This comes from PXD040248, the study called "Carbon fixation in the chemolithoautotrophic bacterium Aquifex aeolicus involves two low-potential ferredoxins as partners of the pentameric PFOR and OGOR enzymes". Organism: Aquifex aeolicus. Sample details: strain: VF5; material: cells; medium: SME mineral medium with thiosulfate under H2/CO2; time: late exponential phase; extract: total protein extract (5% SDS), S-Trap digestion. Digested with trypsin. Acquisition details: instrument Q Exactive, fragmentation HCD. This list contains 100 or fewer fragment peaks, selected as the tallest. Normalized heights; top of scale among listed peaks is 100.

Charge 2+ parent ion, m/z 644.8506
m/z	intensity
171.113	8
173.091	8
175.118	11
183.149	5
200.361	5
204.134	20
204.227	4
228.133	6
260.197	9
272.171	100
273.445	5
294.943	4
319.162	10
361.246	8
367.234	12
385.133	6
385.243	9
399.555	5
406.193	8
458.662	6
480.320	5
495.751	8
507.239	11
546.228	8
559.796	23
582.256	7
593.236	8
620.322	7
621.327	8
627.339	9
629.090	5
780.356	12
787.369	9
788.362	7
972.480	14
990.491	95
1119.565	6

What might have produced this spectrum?
GIKPLC[Carbamidomethyl]ITSN[Deamidated]GK
Estimated confidence: 98%
Competing matches: none found

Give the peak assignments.
y9 990.491, y10(2+) 559.796, y2 204.134, y9-H2O 972.480, y7 780.356, y5 507.239, y3 319.162, y9(2+) 495.751, b2 171.113, y4 406.193, y6 620.322

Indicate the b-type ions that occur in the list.
b2.